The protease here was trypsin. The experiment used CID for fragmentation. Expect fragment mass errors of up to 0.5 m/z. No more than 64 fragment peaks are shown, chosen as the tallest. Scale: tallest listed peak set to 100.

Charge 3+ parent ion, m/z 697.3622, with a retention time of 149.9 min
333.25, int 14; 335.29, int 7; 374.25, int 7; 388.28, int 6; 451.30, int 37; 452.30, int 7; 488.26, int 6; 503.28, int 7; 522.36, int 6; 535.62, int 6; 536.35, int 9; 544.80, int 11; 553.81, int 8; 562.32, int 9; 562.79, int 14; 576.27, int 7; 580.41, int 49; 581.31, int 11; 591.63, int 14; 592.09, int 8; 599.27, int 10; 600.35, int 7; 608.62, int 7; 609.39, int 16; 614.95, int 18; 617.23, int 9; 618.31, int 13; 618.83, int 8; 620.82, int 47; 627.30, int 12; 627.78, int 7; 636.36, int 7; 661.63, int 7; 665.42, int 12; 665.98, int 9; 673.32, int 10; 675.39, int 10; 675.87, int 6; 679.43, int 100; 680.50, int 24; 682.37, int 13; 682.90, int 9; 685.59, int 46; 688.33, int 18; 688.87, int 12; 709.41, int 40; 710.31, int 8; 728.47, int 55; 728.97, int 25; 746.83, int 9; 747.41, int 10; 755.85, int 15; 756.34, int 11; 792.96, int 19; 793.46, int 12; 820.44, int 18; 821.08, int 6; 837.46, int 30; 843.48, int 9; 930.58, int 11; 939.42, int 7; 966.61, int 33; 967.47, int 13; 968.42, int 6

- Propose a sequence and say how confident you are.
  TESSTEGK[TMTpro]EQEEK[TMTpro] (99%)

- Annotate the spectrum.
  451.30 is y_1 | 452.30 is y_1 M+1 | 488.26 is b_5-H2O | 553.81 is b_8-H2O++ | 562.32 is y_2-H2O | 562.79 is b_8++ or y_9+++ | 580.41 is y_2 | 581.31 is y_2 M+1 | 617.23 is b_6-H2O | 618.31 is b_9-H2O++ | 620.82 is y_11+++ | 627.30 is b_9++ | 682.37 is b_10-H2O++ | 709.41 is y_3 | 710.31 is y_3 M+1 | 728.47 is y_7++ | 746.83 is b_11-H2O++ | 755.85 is b_11++ | 792.96 is y_8++ | 820.44 is b_12++ or y_4-NH3 | 837.46 is y_4 | 843.48 is y_9++ | 930.58 is y_11++ | 966.61 is y_5 | 967.47 is y_5 M+1

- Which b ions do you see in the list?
  b9 and b11.

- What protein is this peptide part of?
  Matrin-3 (MATR3, P43243), residues 618 to 630.